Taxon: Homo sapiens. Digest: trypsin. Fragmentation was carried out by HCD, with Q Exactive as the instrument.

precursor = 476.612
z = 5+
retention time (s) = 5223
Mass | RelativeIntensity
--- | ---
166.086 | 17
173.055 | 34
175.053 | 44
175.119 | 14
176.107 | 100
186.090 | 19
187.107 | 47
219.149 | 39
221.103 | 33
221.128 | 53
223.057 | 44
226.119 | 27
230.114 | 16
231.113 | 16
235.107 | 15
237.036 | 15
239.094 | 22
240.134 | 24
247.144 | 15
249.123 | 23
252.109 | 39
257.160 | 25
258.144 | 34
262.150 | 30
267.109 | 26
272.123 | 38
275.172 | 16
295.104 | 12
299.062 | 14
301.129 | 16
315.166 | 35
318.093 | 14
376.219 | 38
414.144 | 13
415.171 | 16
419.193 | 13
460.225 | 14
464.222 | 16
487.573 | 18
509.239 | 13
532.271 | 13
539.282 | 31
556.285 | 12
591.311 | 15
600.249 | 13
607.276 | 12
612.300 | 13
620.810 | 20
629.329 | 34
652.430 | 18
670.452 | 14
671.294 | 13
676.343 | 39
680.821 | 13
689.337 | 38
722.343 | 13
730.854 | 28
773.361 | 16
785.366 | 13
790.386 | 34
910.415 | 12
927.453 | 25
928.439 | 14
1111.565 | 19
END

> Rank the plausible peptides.
GDVFTC[+45.9877]SVM[+15.9949]HEALHNHYTQK
Conf.: 99%

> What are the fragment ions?
676.343 [y5]; 689.337 [y11++]; 376.219 [y3]; 272.123 [b3]; 173.055 [b2]; 790.386 [y6]; 258.144 [y2-NH3]; 539.282 [y4]; 226.119 [y5+++]; 927.453 [y7]; 257.160 [y2-H2O]; 620.810 [y10++]; 1111.565 [y9]; 275.172 [y2]; 464.222 [y7++]; 773.361 [y6-NH3]; 415.171 [internal NHY]; 414.144 [internal M[+15.9949]HE]; 612.300 [y10-NH3++]; 680.821 [y11-NH3++]; 419.193 [b4]; 910.415 [y7-NH3]; 556.285 [y9++]

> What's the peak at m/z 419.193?
The peak at m/z 419.193 belongs to b4, i.e. the first 4 residues (GDVF), charge 1+.

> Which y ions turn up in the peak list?
y2, y3, y4, y5, y6, y7, y9, y10 and y11.

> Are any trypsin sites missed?
No missed cleavages.

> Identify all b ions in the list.
b2, b3 and b4.